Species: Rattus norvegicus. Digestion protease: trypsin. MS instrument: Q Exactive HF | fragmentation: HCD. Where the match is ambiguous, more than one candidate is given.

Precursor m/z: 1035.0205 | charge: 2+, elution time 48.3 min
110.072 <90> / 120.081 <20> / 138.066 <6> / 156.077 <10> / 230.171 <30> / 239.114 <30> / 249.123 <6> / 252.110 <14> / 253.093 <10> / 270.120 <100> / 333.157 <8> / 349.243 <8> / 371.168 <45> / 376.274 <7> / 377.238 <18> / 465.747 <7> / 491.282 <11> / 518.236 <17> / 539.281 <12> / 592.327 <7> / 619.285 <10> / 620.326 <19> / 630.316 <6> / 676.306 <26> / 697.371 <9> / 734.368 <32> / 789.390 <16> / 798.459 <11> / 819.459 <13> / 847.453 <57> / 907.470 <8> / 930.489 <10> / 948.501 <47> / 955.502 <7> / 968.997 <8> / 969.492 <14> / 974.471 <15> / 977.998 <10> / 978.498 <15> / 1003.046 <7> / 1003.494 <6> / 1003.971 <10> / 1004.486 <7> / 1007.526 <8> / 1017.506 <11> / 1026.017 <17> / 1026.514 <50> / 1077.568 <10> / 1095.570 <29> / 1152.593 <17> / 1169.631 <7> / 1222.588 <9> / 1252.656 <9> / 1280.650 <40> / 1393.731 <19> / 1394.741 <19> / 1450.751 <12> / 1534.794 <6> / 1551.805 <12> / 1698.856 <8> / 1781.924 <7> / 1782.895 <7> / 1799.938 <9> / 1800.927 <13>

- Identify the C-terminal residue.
  Asparagine (N).

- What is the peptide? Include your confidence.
  [TMT6plex]-FNENITFGQLGTFTHN (near certain, 99%)

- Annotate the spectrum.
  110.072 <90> Imm-H / 120.081 <20> Imm-F / 138.066 <6> n/a / 156.077 <10> n/a / 230.171 <30> whole tag / 239.114 <30> internal TH / 249.123 <6> internal TF / 252.110 <14> y2-H2O / 253.093 <10> y2-NH3 / 270.120 <100> y2 / 333.157 <8> internal FGQ / 349.243 <8> a1 / 371.168 <45> y3 / 376.274 <7> n/a / 377.238 <18> b1 / 465.747 <7> n/a / 491.282 <11> b2 / 518.236 <17> y4 / 539.281 <12> n/a / 592.327 <7> a3 / 619.285 <10> y5 / 620.326 <19> b3 / 630.316 <6> n/a / 676.306 <26> y6 / 697.371 <9> n/a / 734.368 <32> b4 / 789.390 <16> y7 / 798.459 <11> n/a / 819.459 <13> a5 / 847.453 <57> b5 / 907.470 <8> n/a / 930.489 <10> b6-H2O / 948.501 <47> b6 / 955.502 <7> n/a / 968.997 <8> b15^2 / 969.492 <14> b15^2 13C / 974.471 <15> y9 / 977.998 <10> n/a / 978.498 <15> n/a / 1003.046 <7> n/a / 1003.494 <6> n/a / 1003.971 <10> n/a / 1004.486 <7> n/a / 1007.526 <8> n/a / 1017.506 <11> n/a / 1026.017 <17> p-H2O^2 / 1026.514 <50> p-NH3^2 / 1077.568 <10> b7-H2O / 1095.570 <29> b7 / 1152.593 <17> b8 / 1169.631 <7> n/a / 1222.588 <9> y11 / 1252.656 <9> a9 / 1280.650 <40> b9 / 1393.731 <19> b10 / 1394.741 <19> b10 13C / 1450.751 <12> b11 / 1534.794 <6> n/a / 1551.805 <12> b12 / 1698.856 <8> n/a / 1781.924 <7> b14-H2O / 1782.895 <7> b14-NH3 / 1799.938 <9> n/a / 1800.927 <13> n/a

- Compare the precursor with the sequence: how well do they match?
  The calculated m/z is 1035.0181, so the error is +2.3 ppm.

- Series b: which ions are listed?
  b1, b2, b3, b4, b5, b6, b7, b8, b9, b10, b11, b12 and b15.

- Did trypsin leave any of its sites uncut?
  Count: 0.